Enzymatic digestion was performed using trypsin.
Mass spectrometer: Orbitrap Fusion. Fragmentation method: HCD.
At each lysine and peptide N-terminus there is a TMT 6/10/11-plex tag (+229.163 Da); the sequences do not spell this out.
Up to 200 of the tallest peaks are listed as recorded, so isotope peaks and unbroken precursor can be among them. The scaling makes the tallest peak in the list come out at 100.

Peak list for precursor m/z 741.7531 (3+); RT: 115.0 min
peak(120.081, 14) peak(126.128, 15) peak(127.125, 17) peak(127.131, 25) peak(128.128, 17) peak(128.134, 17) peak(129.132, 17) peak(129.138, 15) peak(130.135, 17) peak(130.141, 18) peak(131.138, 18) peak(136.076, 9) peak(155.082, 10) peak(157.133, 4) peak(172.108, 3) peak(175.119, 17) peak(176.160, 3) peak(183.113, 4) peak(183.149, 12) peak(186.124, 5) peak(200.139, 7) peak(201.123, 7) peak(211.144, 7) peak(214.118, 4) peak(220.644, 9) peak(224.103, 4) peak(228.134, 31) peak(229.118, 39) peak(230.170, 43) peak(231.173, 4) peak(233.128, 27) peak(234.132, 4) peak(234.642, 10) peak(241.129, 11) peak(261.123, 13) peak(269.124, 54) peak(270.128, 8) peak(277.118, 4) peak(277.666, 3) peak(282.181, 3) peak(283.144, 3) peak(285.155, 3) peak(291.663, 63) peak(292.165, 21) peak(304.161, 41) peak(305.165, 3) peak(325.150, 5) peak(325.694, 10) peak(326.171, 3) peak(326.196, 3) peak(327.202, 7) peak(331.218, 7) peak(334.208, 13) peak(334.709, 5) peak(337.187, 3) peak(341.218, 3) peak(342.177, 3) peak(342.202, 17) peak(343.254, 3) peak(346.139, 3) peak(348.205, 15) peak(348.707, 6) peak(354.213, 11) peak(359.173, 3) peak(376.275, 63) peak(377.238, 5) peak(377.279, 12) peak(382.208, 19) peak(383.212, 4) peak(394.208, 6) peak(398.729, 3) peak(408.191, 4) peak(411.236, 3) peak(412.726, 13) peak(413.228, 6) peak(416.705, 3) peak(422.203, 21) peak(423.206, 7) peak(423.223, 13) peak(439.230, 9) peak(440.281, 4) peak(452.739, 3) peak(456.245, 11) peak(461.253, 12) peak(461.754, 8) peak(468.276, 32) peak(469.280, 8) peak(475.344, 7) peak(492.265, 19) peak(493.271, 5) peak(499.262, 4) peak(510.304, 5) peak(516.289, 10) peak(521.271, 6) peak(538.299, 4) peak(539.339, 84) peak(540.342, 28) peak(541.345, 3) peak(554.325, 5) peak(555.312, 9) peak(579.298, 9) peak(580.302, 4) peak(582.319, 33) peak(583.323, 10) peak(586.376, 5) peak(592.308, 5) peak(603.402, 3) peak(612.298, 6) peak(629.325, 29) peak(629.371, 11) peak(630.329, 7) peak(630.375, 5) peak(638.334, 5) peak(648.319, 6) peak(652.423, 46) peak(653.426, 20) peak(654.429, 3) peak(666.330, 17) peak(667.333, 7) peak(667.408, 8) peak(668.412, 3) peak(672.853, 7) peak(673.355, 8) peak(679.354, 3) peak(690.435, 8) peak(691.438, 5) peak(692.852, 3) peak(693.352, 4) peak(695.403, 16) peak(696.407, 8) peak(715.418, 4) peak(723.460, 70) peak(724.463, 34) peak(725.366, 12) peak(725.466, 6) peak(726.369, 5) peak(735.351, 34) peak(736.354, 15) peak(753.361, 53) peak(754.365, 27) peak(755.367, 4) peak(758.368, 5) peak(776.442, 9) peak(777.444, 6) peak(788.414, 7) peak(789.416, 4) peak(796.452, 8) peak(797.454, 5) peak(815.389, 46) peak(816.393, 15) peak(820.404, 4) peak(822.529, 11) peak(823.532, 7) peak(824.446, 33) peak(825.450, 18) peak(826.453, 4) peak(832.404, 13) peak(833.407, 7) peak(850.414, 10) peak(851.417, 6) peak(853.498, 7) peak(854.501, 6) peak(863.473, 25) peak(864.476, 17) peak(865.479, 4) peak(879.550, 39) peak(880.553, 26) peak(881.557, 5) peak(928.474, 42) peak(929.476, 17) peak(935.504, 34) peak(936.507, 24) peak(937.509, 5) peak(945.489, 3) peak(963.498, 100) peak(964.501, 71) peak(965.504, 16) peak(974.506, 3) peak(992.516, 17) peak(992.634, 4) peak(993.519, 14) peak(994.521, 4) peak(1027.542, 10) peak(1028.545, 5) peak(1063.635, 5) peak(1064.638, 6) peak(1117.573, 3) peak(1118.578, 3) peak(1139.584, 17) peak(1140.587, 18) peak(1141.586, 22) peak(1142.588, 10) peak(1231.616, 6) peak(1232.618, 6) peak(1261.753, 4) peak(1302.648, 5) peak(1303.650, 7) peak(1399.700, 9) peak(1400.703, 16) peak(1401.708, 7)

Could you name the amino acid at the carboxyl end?
K = lysine.

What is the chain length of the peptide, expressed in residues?
17 residues long.

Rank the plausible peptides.
FDSSSPLPGNLGVALYK [very strong, 99%]

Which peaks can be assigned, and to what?
- F immonium, 120.081
- tag reporter, 126.128
- tag reporter, 127.125
- tag reporter, 127.131
- tag reporter, 128.128
- tag reporter, 128.134
- tag reporter, 129.132
- tag reporter, 129.138
- tag reporter, 130.135
- tag reporter, 130.141
- tag reporter, 131.138
- Y immonium, 136.076
- int. GVA, 228.134
- tag ion, 230.170
- tag ion 13C, 231.173
- int. PGN, 269.124
- int. PGN 13C, 270.128
- int. GNL, 285.155
- int. LGVA, 341.218
- int. GNLG, 342.177
- y1, 376.275
- b1, 377.238
- y1 13C, 377.279
- int. LPGN, 382.208
- int. LPGN 13C, 383.212
- int. PGNLG, 439.230
- y6^2, 440.281
- b2, 492.265
- b2 13C, 493.271
- int. PGNLGV, 538.299
- y2, 539.339
- y2 13C, 540.342
- y2 13C2, 541.345
- b3, 579.298
- b3 13C, 580.302
- a4, 638.334
- b4-18, 648.319
- y3, 652.423
- y3 13C, 653.426
- y3 13C2, 654.429
- b4, 666.330
- b4 13C, 667.333
- y4, 723.460
- y4 13C, 724.463
- a5, 725.366
- y4 13C2, 725.466
- a5 13C, 726.369
- b5-18, 735.351
- b5-18 13C, 736.354
- b5, 753.361
- b5 13C, 754.365
- b5 13C2, 755.367
- y5, 822.529
- y5 13C, 823.532
- b6-18, 832.404
- b6-18 13C, 833.407
- b6, 850.414
- b6 13C, 851.417
- y6, 879.550
- y6 13C, 880.553
- y6 13C2, 881.557
- a7, 935.504
- a7 13C, 936.507
- a7 13C2, 937.509
- b7-18, 945.489
- b7, 963.498
- b7 13C, 964.501
- b7 13C2, 965.504
- y7, 992.634
- b9, 1117.573
- b9 13C, 1118.578
- b10, 1231.616
- b10 13C, 1232.618
Further peaks fit a co-eluting peptide: THNLEPYFESFINNLR [z=3] - y1 175.119, b2 468.276, y4 516.289, b3 582.319, y5 629.371, b4 695.403, y6 776.442, b5 824.446, y7 863.473, y8 992.516, y9 1139.584, y10 1302.648, y11 1399.700